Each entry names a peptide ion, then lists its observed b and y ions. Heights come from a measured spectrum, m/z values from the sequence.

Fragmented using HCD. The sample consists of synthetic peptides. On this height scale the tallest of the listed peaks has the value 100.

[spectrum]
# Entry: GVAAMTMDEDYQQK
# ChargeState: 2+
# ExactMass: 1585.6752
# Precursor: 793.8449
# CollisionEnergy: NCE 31
mass/charge,I,label
147.113,100,y1
157.097,60,b2
228.134,90,b3
275.171,9,y2
299.171,33,b4
403.230,13,y3
566.293,17,y4
579.243,9,y9++
644.763,1,y10++
680.281,8,y11++
681.320,16,y5
810.363,28,y6
925.390,33,y7
1056.430,29,y8
1157.478,31,y9
1184.460,2,b11
1288.518,21,y10
1359.556,6,y11
1430.593,7,y12

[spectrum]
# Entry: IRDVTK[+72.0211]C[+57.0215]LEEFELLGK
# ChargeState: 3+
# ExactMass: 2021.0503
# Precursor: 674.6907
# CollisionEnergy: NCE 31
mass/charge,I,label
147.113,22,y1
159.113,5,y3++
204.134,100,y2
293.171,5,b5++
317.218,37,y3
353.710,10,y6++
385.219,14,b3
393.229,47,b6++
430.302,58,y4
482.753,5,y8++
484.288,26,b4
559.345,41,y5
585.336,51,b5
706.413,70,y6
785.452,81,b6
796.885,6,b12++
835.456,72,y7
945.482,6,b7
964.499,80,y8
1077.583,51,y9

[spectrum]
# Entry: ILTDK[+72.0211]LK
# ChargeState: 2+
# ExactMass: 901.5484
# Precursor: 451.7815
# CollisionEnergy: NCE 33
mass/charge,I,label
147.113,7,y1
227.175,15,b2
260.197,11,y2
322.187,1,b5++
460.313,25,y3
575.340,15,y4
643.366,2,b5
676.388,100,y5
789.472,37,y6